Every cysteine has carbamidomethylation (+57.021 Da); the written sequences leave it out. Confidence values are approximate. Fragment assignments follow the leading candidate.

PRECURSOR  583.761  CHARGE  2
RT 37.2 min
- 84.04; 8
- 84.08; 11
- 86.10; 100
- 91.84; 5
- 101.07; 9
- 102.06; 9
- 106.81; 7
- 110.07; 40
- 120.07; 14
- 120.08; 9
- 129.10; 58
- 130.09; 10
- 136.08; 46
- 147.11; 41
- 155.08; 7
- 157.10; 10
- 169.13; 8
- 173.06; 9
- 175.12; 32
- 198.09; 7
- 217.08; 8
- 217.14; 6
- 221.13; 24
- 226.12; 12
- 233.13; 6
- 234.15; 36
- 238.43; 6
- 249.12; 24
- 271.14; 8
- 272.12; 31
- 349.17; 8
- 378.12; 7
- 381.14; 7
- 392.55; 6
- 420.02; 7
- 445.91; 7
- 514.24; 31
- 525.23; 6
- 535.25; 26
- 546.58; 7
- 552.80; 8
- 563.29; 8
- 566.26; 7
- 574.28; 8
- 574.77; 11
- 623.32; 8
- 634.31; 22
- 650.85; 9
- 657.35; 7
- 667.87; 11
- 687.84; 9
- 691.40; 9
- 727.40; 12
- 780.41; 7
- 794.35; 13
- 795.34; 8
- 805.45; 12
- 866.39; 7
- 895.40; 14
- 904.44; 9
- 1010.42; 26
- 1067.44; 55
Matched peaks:
147.11 y1 +K
234.15 y2 +S
349.17 y3 +D
535.25 y4 +W
634.31 y5 +V
794.35 y6 +C
895.40 y7 +T
1010.42 y8 +D
1067.44 y9 +G
157.10 b2 +VG
272.12 b3 +D
130.09 y1-NH3
129.10 a2
84.08 imm(K-NH3)
ID: VGDTCVWDSK [secure, 99%]
Chemical formula: C49H75N13O18S
Calculated mass: 1165.5074 Da
Intensity explained: 36%
Bond coverage: 9 of 9
Organism: Homo sapiens
Neutral mass: 1165.507 Da

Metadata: Sample origin: Homo sapiens. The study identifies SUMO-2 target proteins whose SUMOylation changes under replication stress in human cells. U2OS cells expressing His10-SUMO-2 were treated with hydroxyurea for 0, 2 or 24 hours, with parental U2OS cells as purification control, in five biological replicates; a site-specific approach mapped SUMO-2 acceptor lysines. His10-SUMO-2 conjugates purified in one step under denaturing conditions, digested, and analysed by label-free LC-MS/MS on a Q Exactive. Sample conditions: strain: U2OS; treatment: untreated; time: 0 h; extract: His10-SUMO-2 conjugate purification (denaturing). Digested with trypsin. For these spectra the fragmentation method was HCD.